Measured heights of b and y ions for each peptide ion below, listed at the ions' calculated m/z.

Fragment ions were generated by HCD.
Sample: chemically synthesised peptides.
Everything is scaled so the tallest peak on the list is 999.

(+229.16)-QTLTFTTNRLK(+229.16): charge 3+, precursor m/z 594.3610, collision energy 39
120.081	430	imm(F)
323.234	40	y3 2+
358.229	509	b1
376.276	999	y1
380.256	70	y4 2+
430.779	70	y5 2+
459.276	400	b2
481.303	50	y6 2+
489.360	669	y2
554.837	120	y7 2+
572.361	420	b3
605.361	150	y8 2+
646.862	280	b9 2+
661.903	180	y9 2+
673.408	569	b4
703.404	120	b10 2+
712.427	649	y10 2+
820.477	220	b5
860.552	50	y5
921.524	90	b6
961.599	80	y6
1108.668	80	y7
1136.615	30	b8
1209.715	90	y8
1322.799	30	y9
1423.847	50	y10

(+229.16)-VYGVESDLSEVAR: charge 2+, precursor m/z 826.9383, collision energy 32
175.119	480	y1
246.156	70	y2
329.239	999	b1
345.224	290	y3
474.267	40	y4
492.302	340	b2
549.323	240	b3
561.299	70	y5
581.291	60	y11 2+
648.392	260	b4
674.383	859	y6
777.434	250	b5
789.410	50	y7
864.466	80	b6
876.442	220	y8
979.493	579	b7
1005.485	160	y9
1092.578	90	b8
1104.553	70	y10
1161.575	300	y11
1179.609	60	b9
1308.652	160	b10
1324.638	539	y12
1407.720	50	b11
1478.758	70	b12

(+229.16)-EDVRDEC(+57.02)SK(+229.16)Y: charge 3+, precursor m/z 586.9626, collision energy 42
182.081	30	y1
359.213	180	b1
365.208	30	b4 2+
422.722	80	b5 2+
474.240	999	b2
487.243	60	b6 2+
539.339	110	y2
573.308	140	b3
593.790	30	y7 2+
626.371	190	y3
643.324	569	y8 2+
700.838	40	y9 2+
786.402	190	y4
844.436	20	b5
915.444	100	y5
1030.471	130	y6
1220.542	30	b8

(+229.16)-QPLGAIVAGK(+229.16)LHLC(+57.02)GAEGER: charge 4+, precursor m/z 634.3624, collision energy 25
175.119	221	y1
358.229	158	b1
361.183	105	y3
446.203	84	y8 2+
514.733	116	y9 2+
519.279	105	y12 3+
542.958	179	y13 3+
548.684	442	b12 3+
575.980	263	y14 3+
586.378	515	b13 3+
613.675	189	y15 3+
618.284	84	y6
625.387	273	b4
639.722	147	b14 3+
656.361	95	y17 3+
696.424	683	b5
697.450	242	b10 2+
725.422	210	b17 3+
726.407	389	y19 3+
744.429	116	b18 3+
749.904	95	y11 2+
753.992	221	b11 2+
778.315	126	y7
787.444	231	b19 3+
809.508	463	b6
813.933	999	y13 2+
822.522	168	b12 2+
863.467	683	y14 2+
891.399	305	y8
908.577	53	b7
920.009	95	y15 2+
984.038	95	y17 2+
1028.458	105	y9
1141.542	53	y10

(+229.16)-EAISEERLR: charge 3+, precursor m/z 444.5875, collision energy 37
175.119	899	y1
222.656	170	y3 2+
287.177	509	y4 2+
288.203	180	y2
351.698	40	y5 2+
359.213	420	b1
395.214	40	y6 2+
430.250	999	b2
444.304	100	y3
487.275	280	y8 2+
522.780	150	b7 2+
543.334	330	b3
573.347	70	y4
630.366	230	b4
759.409	200	b5
789.421	120	y6
888.451	40	b6
902.505	30	y7
973.543	70	y8

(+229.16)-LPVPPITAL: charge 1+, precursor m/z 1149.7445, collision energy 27
343.254	180	b1
440.307	40	b2
514.324	10	y5
539.375	709	b3
611.376	999	y6
636.428	30	b4
807.497	250	y8
846.565	90	b6
947.613	70	b7
1018.650	60	b8

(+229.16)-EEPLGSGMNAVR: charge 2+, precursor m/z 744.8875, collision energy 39
175.119	609	y1
274.187	60	y2
345.224	100	y3
359.213	699	b1
459.267	90	y4
488.255	769	b2
585.308	170	b3
590.308	30	y5
647.329	90	y6
698.392	240	b4
734.361	60	y7
755.414	140	b5
791.383	250	y8
842.446	140	b6
899.467	430	b7
904.467	120	y9
1001.520	999	y10
1030.508	120	b8
1130.562	290	y11
1144.551	160	b9
1215.588	120	b10

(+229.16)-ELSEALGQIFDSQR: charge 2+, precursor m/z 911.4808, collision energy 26
175.119	140	y1
303.178	30	y2
359.213	290	b1
390.210	999	y3
472.297	230	b2
505.237	80	y4
559.329	110	b3
652.305	110	y5
688.371	260	b4
759.409	200	b5
765.389	80	y6
872.493	280	b6
893.448	50	y7
929.514	50	b7
950.469	220	y8
1057.573	100	b8
1063.553	80	y9
1134.590	120	y10
1170.657	100	b9
1350.665	100	y12
1432.752	280	b11
1463.749	80	y13
1519.784	20	b12